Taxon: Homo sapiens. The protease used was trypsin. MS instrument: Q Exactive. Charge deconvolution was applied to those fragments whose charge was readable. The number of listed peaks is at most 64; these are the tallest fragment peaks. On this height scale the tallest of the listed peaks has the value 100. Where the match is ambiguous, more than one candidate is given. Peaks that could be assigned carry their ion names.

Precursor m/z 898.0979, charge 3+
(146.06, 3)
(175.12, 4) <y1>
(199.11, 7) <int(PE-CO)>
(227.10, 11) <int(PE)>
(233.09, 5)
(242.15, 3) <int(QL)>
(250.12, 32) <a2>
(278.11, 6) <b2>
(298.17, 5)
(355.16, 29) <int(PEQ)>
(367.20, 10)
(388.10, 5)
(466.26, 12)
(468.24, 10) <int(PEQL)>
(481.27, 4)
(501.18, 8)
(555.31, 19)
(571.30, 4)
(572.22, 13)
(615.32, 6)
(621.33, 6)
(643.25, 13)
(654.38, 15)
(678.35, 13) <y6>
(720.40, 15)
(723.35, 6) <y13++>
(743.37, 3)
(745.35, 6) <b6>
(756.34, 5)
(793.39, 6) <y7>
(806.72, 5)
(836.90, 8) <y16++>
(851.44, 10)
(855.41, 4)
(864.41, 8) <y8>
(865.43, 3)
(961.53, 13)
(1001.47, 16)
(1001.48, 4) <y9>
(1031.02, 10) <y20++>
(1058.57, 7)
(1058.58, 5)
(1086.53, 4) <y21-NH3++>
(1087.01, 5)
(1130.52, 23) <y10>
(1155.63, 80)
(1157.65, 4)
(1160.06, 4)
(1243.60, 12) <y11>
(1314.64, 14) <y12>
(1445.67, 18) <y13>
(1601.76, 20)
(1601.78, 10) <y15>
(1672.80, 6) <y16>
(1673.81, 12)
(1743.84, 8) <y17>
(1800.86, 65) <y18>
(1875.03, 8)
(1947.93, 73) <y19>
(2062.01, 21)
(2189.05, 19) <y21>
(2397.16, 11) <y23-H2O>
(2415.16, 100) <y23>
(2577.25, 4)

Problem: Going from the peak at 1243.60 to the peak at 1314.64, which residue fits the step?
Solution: Spacing 71.04 -> alanine (A), residue mass 71.04.

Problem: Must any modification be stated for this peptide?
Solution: None to report.

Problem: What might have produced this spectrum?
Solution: NYPEQLFGAAGVMAIEHADFAGVER (firm)

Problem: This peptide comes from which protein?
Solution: T-complex protein 1 subunit beta (CCT2, P78371), residues 298 to 322.

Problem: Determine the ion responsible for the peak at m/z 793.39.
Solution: Peak at m/z 793.39, assigned y7: the last 7 residues (DFAGVER), charge 1+.

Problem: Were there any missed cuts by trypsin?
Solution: No.